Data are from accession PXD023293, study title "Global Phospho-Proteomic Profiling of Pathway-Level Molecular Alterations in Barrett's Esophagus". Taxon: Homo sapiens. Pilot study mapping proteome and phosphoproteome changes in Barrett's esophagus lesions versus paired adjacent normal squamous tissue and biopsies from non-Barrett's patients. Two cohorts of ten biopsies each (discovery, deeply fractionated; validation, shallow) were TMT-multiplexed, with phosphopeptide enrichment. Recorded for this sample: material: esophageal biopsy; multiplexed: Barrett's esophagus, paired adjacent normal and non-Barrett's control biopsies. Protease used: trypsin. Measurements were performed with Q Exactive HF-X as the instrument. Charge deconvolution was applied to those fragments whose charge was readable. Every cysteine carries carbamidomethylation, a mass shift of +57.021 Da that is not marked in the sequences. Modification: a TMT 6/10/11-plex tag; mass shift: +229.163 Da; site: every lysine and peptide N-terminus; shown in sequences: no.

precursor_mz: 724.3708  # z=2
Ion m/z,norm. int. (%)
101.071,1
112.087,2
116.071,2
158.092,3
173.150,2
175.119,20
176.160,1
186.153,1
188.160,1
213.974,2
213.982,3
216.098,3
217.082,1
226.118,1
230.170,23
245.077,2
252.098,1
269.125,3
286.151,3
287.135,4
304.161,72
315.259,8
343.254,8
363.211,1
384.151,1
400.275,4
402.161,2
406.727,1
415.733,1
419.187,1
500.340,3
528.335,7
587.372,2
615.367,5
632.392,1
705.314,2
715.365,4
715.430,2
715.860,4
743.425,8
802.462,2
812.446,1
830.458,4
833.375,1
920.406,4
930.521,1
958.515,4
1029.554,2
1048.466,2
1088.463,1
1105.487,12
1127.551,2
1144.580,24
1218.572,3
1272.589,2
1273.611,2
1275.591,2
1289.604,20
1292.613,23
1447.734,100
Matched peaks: y1 175.119, y2 304.161, y3 419.187, y6 705.314, y7 833.375, y8 920.406, y9 1048.466, y10 1105.487, b1 343.254, b2 400.275, b3 528.335, b4 615.367, b5 743.425, b6 830.458, b7 958.515, b8 1029.554, b9 1144.580, b10 1273.611, y1-NH3 158.092, y2-H2O 286.151, y2-NH3 287.135, y3-NH3 402.161, y10-NH3 1088.463, b6-H2O 812.446, b9-NH3 1127.551, a1 315.259, a3 500.340, a4 587.372, a5 715.430, a6 802.462, a7 930.521, prec-H2O 2+ 715.365, prec-NH3 2+ 715.860, prec 1447.734, int QS 216.098, int DE-CO 217.082, int DE 245.077, immonium Q 101.071, immonium R-NH3 112.087, intact tag 230.170
Sequence: LGQSQSQADER
Certainty: 99%
Modified residues: only the fixed ones; Theoretical neutral mass: 1446.7266 Da; Mass error: +0.3 ppm; Source protein: Uncharacterized protein C6orf132 (C6orf132, Q5T0Z8); Position in protein: 376-386; Protein's organism: Homo sapiens; Observed mass: 1446.727 Da; Residues the ladder does not order: none